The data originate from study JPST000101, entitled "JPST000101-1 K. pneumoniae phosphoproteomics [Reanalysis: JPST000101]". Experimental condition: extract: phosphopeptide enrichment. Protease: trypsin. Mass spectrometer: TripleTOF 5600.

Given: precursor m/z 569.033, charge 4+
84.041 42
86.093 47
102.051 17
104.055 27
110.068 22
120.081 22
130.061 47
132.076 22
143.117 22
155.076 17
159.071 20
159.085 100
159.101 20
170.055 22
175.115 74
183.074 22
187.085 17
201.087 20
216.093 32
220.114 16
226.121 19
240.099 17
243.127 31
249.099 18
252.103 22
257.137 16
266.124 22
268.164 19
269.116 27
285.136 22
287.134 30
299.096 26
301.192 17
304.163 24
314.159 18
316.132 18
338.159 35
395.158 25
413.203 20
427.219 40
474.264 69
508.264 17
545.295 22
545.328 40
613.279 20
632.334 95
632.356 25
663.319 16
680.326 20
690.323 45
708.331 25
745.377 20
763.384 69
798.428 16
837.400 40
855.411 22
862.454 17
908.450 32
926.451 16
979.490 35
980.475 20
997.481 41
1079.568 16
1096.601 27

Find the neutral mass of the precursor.
The calculation (m/z − 1.00728) × 4 returns 2272.103 Da.

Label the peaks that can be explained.
632.33  y6
474.26  y4
763.38  y7
690.32  b6-H2O
997.48  b9
837.40  b7-H2O
287.13  y2-NH3
104.06  M immonium
708.33  b6
304.16  y2
120.08  F immonium
183.07  b2-H2O
545.30  y5
855.41  b7
745.38  y7-H2O
980.48  y17 2+
201.09  b2
862.45  y8
926.45  b8

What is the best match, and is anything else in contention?
EALEQHFAAVWEVMSAGIER
How sure: confident

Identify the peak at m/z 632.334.
You are looking at y6 at m/z 632.334, which corresponds to the last 6 residues (SAGIER), charge 1+.

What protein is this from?
L-serine dehydratase (sdaB, A0A377Y508), residues 203 to 222 (not unique: other genes encoding it, 4).